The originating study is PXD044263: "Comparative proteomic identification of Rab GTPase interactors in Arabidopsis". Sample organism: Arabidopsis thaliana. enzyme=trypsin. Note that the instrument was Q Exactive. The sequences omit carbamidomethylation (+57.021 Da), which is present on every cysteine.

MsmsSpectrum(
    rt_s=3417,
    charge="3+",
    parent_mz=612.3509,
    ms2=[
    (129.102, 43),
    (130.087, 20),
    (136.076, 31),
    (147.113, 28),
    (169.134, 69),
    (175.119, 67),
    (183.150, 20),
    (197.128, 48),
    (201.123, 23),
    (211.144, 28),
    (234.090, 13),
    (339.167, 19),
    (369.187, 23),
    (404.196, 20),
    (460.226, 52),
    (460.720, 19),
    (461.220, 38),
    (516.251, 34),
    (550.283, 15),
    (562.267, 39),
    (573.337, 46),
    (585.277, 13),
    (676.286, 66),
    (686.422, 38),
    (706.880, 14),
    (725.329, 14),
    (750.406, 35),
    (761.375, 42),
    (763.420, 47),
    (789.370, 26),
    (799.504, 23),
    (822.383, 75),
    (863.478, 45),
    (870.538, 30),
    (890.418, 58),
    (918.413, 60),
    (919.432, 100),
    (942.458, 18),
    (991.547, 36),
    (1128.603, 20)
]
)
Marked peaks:
m/z 175.119: y1
m/z 550.283: y4
m/z 750.406: y6
m/z 863.478: y7
m/z 991.547: y8
m/z 1128.603: y9
m/z 706.880: y12++
m/z 763.420: y13++
m/z 211.144: b2
m/z 183.150: a2
Match: LPVIGNLHQLSLHTHR - 99%
PTMs: none
Theoretical neutral mass: 1834.0326 Da
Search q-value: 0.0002
Order taken from the database: L1-P2, G5-L7, S11-L12, H13-H15